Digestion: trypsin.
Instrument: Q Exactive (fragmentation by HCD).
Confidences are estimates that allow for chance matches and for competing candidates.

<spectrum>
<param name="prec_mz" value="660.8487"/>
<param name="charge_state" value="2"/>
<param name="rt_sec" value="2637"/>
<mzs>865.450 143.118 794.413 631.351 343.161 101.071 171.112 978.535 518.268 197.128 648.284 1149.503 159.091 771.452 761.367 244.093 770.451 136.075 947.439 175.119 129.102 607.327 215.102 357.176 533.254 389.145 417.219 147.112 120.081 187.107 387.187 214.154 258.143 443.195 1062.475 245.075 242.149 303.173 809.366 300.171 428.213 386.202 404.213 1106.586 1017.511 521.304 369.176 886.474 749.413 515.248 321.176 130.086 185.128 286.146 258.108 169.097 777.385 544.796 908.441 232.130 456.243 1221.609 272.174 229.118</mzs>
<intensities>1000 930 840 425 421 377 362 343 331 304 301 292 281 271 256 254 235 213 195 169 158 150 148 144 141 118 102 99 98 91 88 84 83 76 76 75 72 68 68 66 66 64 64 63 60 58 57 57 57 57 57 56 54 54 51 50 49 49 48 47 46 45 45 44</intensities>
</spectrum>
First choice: VDQLAYLTNQR 0.99
Modifications: none; Monoisotopic mass: 1319.6834 Da; Error: -0.4 ppm; Matched intensity: 50%; Backbone bonds with an ion: 10 of 10; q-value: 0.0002; Neutral mass: 1319.683 Da
What each peak is:
101.071 immonium Q
136.075 immonium Y
175.119 y1
185.128 LA internal
187.107 a2
214.154 QL-CO internal
215.102 b2
242.149 QL internal
244.093 DQ internal
286.146 y2-NH3
303.173 y2
343.161 b3
357.176 DQL internal
417.219 y3
428.213 DQLA internal
456.243 b4
518.268 y4
544.796 y9-H2O^2+
631.351 y5
777.385 y6-NH3
794.413 y6
865.450 y7
886.474 b8-H2O
978.535 y8
1106.586 y9
1221.609 y10